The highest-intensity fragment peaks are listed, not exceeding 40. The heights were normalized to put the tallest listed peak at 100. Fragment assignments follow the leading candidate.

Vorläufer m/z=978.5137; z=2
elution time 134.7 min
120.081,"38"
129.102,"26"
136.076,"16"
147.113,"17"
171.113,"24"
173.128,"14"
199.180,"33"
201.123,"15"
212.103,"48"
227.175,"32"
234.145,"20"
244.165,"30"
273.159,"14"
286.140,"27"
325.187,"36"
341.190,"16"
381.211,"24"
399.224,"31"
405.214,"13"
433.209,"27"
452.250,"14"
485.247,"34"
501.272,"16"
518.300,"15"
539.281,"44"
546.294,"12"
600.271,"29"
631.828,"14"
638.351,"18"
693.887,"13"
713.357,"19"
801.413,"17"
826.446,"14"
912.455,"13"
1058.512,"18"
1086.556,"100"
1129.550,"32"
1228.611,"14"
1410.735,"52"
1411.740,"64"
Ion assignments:
* 147.11 = y1 +K
* 341.19 = y2 +H(+57.02)
* 485.25 = y4 +GS
* 600.27 = y5 +D
* 713.36 = y6 +I
* 826.45 = y7 +L
* 1086.56 = y9 +PY
* 1410.74 = y12 +PNL
* 171.11 = b2 +LG
* 399.22 = b4 +LD
* 546.29 = b5 +F
* 129.10 = y1-H2O
* 381.21 = b4-H2O
* 518.30 = a5
* 199.18 = LI-CO internal
* 212.10 = PN internal
* 227.18 = LI internal
* 286.14 = GLD internal
* 325.19 = PNL internal
* 433.21 = GLDF internal
* 120.08 = imm F
* 136.08 = imm Y
* 1411.74 = y12 iso1
Candidates:
- LGLDFPNLPYLIDGSH(+57.02)K - very likely
Mods: carbamidomethylation on H16; Molecular formula: C91H138N22O26; Calculated mass: 1955.0153 Da; Explained intensity: 70%; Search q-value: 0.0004; Measured neutral mass: 1955.013 Da

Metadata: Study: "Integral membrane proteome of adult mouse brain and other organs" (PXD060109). Sample source (organism): Mus musculus. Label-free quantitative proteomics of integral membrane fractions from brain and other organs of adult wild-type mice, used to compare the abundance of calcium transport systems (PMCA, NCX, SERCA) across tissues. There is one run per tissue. Digestion was done with trypsin.